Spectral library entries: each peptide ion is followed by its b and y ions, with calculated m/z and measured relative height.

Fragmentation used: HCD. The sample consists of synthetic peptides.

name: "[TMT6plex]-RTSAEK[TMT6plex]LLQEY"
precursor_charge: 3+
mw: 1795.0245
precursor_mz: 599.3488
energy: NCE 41
peak_mz: [182.081, 193.639, 244.163, 287.679, 323.198, 386.271, 387.719, 487.319, 566.348, 574.351, 622.890, 645.388, 679.432, 743.461, 774.431, 807.983, 1022.608, 1410.768]
h: [79, 8, 3, 4, 4, 13, 24, 15, 97, 3, 100, 9, 57, 24, 41, 4, 2, 2]
assignment: ["y1", "b1++", "b2++", "b3++", "b4++", "b1", "b5++", "b2", "b6++", "b3", "b7++", "b4", "b8++", "b9++", "b5", "b10++", "y6", "y10"]

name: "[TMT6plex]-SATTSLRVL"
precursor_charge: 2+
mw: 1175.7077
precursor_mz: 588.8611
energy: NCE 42
peak_mz: [132.102, 231.170, 317.202, 387.271, 388.239, 473.780, 489.287, 500.355, 523.314, 587.388, 590.335, 677.367, 688.435, 789.483, 790.451, 860.520]
h: [10, 23, 38, 12, 26, 80, 36, 10, 10, 12, 47, 100, 12, 23, 33, 25]
assignment: ["y1", "y2", "b1", "y3", "b2", "b7++", "b3", "y4", "b8++", "y5", "b4", "b5", "y6", "y7", "b6", "y8"]

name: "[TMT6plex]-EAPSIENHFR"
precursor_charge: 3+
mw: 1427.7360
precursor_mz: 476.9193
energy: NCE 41
peak_mz: [175.119, 230.127, 287.148, 322.187, 359.213, 430.250, 459.246, 527.303, 573.289, 614.335, 702.332, 727.419, 815.416, 856.461, 902.448, 999.501]
h: [26, 8, 2, 23, 54, 100, 12, 14, 22, 57, 25, 5, 5, 2, 6, 1]
assignment: ["y1", "y3++", "y4++", "y2", "b1", "b2", "y3", "b3", "y4", "b4", "y5", "b5", "y6", "b6", "y7", "y8"]

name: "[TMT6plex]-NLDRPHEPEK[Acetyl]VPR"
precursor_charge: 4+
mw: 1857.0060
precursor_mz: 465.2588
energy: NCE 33
peak_mz: [175.119, 186.124, 271.176, 272.172, 321.517, 344.213, 364.531, 364.716, 371.240, 384.224, 396.882, 413.243, 439.896, 481.772, 496.598, 541.346, 546.293, 572.324, 594.820, 659.341, 670.388, 728.425, 744.394, 767.441]
h: [18, 1, 3, 76, 9, 5, 18, 9, 34, 54, 20, 7, 5, 100, 5, 44, 83, 10, 2, 23, 19, 1, 9, 20]
assignment: ["y1", "y3++", "y4++", "y2", "b6+++", "b1", "b7+++", "b4++", "y3", "y6++", "b8+++", "b5++", "b9+++", "b6++", "b10+++", "y4", "b7++", "b3", "b8++", "b9++", "y5", "b4", "b10++", "y6"]

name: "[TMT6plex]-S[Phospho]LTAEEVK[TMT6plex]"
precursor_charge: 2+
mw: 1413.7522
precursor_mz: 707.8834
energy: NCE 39
peak_mz: [376.276, 397.169, 475.344, 510.253, 604.387, 682.337, 733.429, 804.466, 811.380, 905.514, 940.423, 1018.598, 1039.491]
h: [100, 31, 56, 2, 38, 2, 27, 29, 4, 25, 3, 14, 1]
assignment: ["y1", "b1", "y2", "b2", "y3", "b4", "y4", "y5", "b5", "y6", "b6", "y7", "b7"]

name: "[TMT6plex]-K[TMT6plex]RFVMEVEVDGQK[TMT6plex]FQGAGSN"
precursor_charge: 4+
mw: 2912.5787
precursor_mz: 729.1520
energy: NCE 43
peak_mz: [133.061, 220.093, 277.114, 294.218, 372.268, 374.240, 405.173, 417.255, 450.277, 493.292, 495.337, 526.314, 560.857, 564.657, 587.428, 625.378, 674.912, 680.300, 739.434, 745.436, 788.968, 794.459, 837.145, 846.481, 856.152, 874.992, 939.021, 1249.749]
h: [94, 26, 9, 8, 10, 4, 8, 28, 11, 24, 6, 5, 14, 9, 10, 92, 30, 4, 100, 33, 14, 13, 6, 66, 9, 14, 17, 5]
assignment: ["y1", "y2", "y3", "b1++", "b2++", "b5+++", "y5", "b6+++", "b7+++", "b8+++", "b4++", "b9+++", "b5++", "b10+++", "b1", "b6++", "b7++", "y7", "b8++", "b13+++", "b9++", "b14+++", "b15+++", "b10++", "b16+++", "b11++", "b12++", "b6"]

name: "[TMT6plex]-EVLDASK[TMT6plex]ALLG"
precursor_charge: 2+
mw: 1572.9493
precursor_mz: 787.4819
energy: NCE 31
peak_mz: [359.213, 458.281, 571.365, 601.363, 636.882, 686.392, 693.424, 730.502, 749.966, 757.429, 817.534, 844.461, 888.572, 1003.599, 1116.683, 1215.751]
h: [20, 17, 12, 24, 52, 47, 100, 6, 97, 9, 10, 5, 42, 17, 18, 17]
assignment: ["b1", "b2", "b3", "b7++", "b8++", "b4", "b9++", "y5", "b10++", "b5", "y6", "b6", "y7", "y8", "y9", "y10"]

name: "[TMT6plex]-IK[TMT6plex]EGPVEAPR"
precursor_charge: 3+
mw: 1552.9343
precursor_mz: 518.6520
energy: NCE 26
peak_mz: [175.119, 272.172, 343.209, 343.254, 350.760, 415.281, 443.792, 472.251, 492.318, 541.852, 606.374, 641.892, 668.373, 690.419, 725.394, 854.437]
h: [9, 4, 47, 5, 6, 32, 13, 3, 2, 11, 100, 42, 5, 7, 14, 2]
assignment: ["y1", "y2", "y3", "b1", "b2++", "b3++", "b4++", "y4", "b5++", "b6++", "b7++", "b8++", "y6", "b9++", "y7", "y8"]

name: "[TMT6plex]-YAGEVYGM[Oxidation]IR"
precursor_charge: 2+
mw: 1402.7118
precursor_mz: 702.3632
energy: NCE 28
peak_mz: [175.119, 288.203, 393.234, 464.271, 492.260, 521.292, 650.335, 655.323, 749.403, 754.392, 883.434, 912.466, 940.456, 969.488, 1011.493, 1116.523, 1229.607]
h: [93, 20, 100, 59, 8, 13, 83, 15, 78, 27, 6, 36, 21, 22, 27, 21, 9]
assignment: ["y1", "y2", "b1", "b2", "y4", "b3", "b4", "y5", "b5", "y6", "y7", "b6", "y8", "b7", "y9", "b8", "b9"]

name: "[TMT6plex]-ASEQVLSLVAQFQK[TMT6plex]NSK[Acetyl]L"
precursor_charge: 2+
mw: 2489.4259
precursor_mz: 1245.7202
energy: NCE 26
peak_mz: [301.207, 517.282, 645.341, 744.409, 857.493, 860.540, 944.525, 988.599, 994.583, 1051.604, 1052.104, 1057.609, 1095.120, 1095.620, 1135.667, 1156.677, 1180.173, 1227.715, 1263.726, 1334.763, 1355.773, 1433.831, 1502.842, 1546.915, 1630.900, 1633.948]
h: [10, 17, 15, 42, 48, 16, 24, 14, 34, 29, 23, 37, 30, 25, 23, 63, 100, 21, 18, 47, 22, 24, 8, 6, 7, 17]
assignment: ["b1", "b3", "b4", "b5", "b6", "y5", "b7", "y6", "b14++", "b15++", "y16++", "b8", "b16++", "y17++", "y7", "b9", "b17++", "b10", "y8", "y9", "b11", "y10", "b12", "y11", "b13", "y12"]

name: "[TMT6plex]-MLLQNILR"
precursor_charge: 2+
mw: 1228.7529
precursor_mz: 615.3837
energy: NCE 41
peak_mz: [175.119, 288.203, 361.211, 401.287, 474.295, 515.330, 587.379, 643.389, 715.437, 756.473, 829.480, 869.557, 942.564]
h: [100, 13, 57, 6, 79, 11, 83, 13, 73, 22, 93, 35, 15]
assignment: ["y1", "y2", "b1", "y3", "b2", "y4", "b3", "y5", "b4", "y6", "b5", "y7", "b6"]

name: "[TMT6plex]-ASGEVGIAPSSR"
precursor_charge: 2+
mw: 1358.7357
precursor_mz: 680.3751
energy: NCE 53
peak_mz: [175.119, 262.151, 301.207, 388.239, 445.261, 446.236, 517.273, 574.303, 630.357, 673.372, 687.378, 730.393, 786.447, 843.477]
h: [49, 12, 35, 20, 24, 20, 8, 100, 2, 24, 3, 52, 3, 2]
assignment: ["y1", "y2", "b1", "b2", "b3", "y4", "y5", "b4", "y6", "b5", "y7", "b6", "y8", "b7"]

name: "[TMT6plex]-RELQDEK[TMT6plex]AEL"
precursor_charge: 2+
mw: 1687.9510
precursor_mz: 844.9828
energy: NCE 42
peak_mz: [386.271, 436.245, 515.314, 628.398, 679.396, 689.440, 714.914, 756.457, 779.435, 818.482, 871.484, 933.509, 1000.526, 1061.568, 1174.652, 1303.694]
h: [28, 5, 12, 8, 13, 18, 9, 16, 17, 30, 100, 5, 25, 7, 8, 5]
assignment: ["b1", "b5++", "b2", "b3", "b7++", "y4", "b8++", "b4", "b9++", "y5", "b5", "y6", "b6", "y7", "y8", "y9"]